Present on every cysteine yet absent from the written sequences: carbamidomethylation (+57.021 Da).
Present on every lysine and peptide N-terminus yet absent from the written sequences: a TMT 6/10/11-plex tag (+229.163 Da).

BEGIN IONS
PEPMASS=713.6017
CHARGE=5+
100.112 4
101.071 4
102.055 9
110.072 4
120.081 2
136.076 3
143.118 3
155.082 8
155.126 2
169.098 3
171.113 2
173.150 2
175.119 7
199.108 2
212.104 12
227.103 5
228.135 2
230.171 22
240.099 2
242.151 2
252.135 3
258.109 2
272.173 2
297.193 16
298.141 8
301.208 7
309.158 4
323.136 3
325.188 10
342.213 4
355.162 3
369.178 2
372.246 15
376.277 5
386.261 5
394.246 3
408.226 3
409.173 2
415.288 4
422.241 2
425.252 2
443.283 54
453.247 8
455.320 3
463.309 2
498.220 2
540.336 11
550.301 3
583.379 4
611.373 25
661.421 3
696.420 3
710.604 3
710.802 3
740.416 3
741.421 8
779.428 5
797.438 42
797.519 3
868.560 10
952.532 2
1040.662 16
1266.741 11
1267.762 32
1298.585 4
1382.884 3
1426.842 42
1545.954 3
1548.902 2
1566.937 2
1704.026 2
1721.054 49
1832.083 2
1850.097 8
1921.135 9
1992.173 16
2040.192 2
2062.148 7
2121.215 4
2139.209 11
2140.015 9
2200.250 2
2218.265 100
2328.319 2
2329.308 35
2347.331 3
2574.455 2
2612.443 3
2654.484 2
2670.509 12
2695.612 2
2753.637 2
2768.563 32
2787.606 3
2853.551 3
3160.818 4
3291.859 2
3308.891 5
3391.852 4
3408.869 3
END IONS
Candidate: AAAPAEGPPGGIQPEAAEPKPTAEAPKAPR
Chance of being right: 0.99
Chemical formula: C150[13C]12H262N39[15N]3O47
Monoisotopic mass: 3562.9716 Da
Precursor error: +0.1 ppm
Explained intensity: 67%
Taxon: Homo sapiens
Order not shown by the fragments: P9-Q13, P19-K20, P21-E24, P26-A28
Fragment matches:
Q immonium 101.07
E immonium 102.06
internal GI-CO 143.12
internal GP 155.08
internal AP 169.10
internal GI 171.11
y1 175.12
internal PT 199.11
internal PGG 212.10
internal PE 227.10
internal GGI 228.14
whole tag 230.17
internal AEG-H2O 240.10
internal IQ 242.15
internal GPP 252.14
internal AEG 258.11
y2 272.17
internal PAE 298.14
b1 301.21
internal GPPG 309.16
internal PGGI 325.19
internal QPE 355.16
internal APAE 369.18
b2 372.25
a3 415.29
internal PPGGI 422.24
b3 443.28
internal PGGIQ 453.25
internal PK 455.32
internal PEAAE 498.22
b4 540.34
internal PPGGIQ 550.30
a5 583.38
b5 611.37
b6 740.42
b7-H2O 779.43
b7 797.44
y5 797.52
y6 868.56
y10 1266.74
y12-NH3 1704.03
y12 1721.05
y13-H2O 1832.08
y13 1850.10
y14 1921.14
y15 1992.17
y16 2121.22
y17-H2O 2200.25
y17 2218.27
y18-H2O 2328.32
y18-NH3 2329.31
y22 2670.51

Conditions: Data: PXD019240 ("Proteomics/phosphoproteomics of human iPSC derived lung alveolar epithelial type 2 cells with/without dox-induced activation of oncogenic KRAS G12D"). Organism of origin: Homo sapiens. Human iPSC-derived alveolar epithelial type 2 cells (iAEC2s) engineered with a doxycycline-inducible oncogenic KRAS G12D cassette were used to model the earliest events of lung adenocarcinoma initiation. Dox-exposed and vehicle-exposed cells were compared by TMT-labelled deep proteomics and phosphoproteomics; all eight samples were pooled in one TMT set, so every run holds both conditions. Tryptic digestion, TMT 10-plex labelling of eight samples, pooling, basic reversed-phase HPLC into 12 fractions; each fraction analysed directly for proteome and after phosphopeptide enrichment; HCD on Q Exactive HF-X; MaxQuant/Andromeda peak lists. Conditions of this sample: strain: iPSC line with NKX2-1 GFP and SFTPC tdTomato reporters; material: iPSC-derived alveolar epithelial type 2 cells; genotype: doxycycline-inducible KRAS G12D in AAVS1; extract: whole proteome; tmt mix: doxycycline vs vehicle. Digestion protease: trypsin. The experiment used Q Exactive HF-X as its mass spectrometer. Fragment m/z values are singly charged equivalents where a charge could be assigned, and as recorded otherwise.